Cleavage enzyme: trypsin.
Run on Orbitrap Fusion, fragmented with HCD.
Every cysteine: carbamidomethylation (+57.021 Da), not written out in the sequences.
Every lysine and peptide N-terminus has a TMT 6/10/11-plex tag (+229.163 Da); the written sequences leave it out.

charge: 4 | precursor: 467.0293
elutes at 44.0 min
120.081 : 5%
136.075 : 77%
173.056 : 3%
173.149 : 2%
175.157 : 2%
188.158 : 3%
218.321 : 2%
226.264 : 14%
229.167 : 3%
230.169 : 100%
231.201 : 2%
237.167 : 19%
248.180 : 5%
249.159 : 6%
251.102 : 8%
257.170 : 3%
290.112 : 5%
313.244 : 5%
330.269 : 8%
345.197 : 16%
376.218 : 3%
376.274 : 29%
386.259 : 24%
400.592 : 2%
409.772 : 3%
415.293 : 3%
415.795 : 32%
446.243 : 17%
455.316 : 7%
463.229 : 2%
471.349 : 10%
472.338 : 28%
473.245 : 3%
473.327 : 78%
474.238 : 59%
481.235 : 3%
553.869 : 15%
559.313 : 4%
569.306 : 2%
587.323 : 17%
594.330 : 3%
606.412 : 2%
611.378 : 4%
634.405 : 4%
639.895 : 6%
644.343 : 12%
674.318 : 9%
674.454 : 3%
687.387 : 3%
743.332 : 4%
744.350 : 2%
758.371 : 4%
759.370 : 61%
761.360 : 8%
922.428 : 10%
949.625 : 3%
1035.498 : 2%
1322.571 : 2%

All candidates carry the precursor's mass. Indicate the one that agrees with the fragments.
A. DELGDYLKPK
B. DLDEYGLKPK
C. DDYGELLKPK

A
Count of matched b and y ions: 14 for A, 7 for B and 7 for C.

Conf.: 0.99
Explained peaks: 136.075 (imm(Y)); 173.056 (GD internal); 230.169 (tag ion); 237.167 (y2^2); 345.197 (b1); 376.274 (y1); 415.795 (y3^2); 446.243 (a2); 455.316 (y2-H2O); 471.349 (LK internal); 472.338 (y4^2); 473.327 (y2); 474.238 (b2); 553.869 (y5^2); 569.306 (b3-H2O); 587.323 (b3); 611.378 (y6^2); 639.895 (y7^2); 644.343 (b4); 759.370 (b5); 922.428 (b6)